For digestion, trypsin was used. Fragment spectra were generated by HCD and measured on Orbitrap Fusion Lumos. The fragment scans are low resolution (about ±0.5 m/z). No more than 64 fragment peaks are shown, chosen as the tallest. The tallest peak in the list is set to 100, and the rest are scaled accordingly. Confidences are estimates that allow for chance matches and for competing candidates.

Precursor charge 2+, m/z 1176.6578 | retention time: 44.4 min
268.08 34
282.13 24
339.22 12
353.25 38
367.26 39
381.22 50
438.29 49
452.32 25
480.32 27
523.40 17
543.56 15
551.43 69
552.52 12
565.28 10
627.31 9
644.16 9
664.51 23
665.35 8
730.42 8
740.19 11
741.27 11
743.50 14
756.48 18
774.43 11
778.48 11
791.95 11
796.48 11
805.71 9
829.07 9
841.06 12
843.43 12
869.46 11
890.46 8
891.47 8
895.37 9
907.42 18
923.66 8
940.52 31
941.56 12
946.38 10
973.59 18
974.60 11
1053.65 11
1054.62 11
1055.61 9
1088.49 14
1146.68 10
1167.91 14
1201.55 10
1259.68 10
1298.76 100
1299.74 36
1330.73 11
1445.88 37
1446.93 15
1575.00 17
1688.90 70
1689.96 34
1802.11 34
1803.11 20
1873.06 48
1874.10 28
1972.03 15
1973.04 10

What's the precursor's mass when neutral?
Result 2351.301 Da; calc: (m/z − 1.00728) × 2.

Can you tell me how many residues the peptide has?
22 residues long.

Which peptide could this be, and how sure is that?
* LPAVVAINEFPLDTEAELALVK (99%)

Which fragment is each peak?
y5 543.56 | y7 743.50 | y9 973.59 | y10 1088.49 | y12 1298.76 | y13 1445.88 | y14 1575.00 | y15 1688.90 | y16 1802.11 | y17 1873.06 | y18 1972.03 | b3 282.13 | b4 381.22 | b5 480.32 | b6 551.43 | b7 664.51 | b8 778.48 | b9 907.42 | b10 1054.62 | b9-NH3 890.46 | a4 353.25 | a5 452.32 | a6 523.40 | precursor-H2O++ 1167.91 | b6 isotope 552.52 | b7 isotope 665.35 | y9 isotope 974.60 | b10 isotope 1055.61 | y12 isotope 1299.74 | y13 isotope 1446.93 | y15 isotope 1689.96 | y16 isotope 1803.11 | y17 isotope 1874.10 | y18 isotope 1973.04

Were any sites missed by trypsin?
No.

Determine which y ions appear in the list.
y5, y7, y9, y10, y12, y13, y14, y15, y16, y17 and y18.

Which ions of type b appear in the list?
b3, b4, b5, b6, b7, b8, b9 and b10.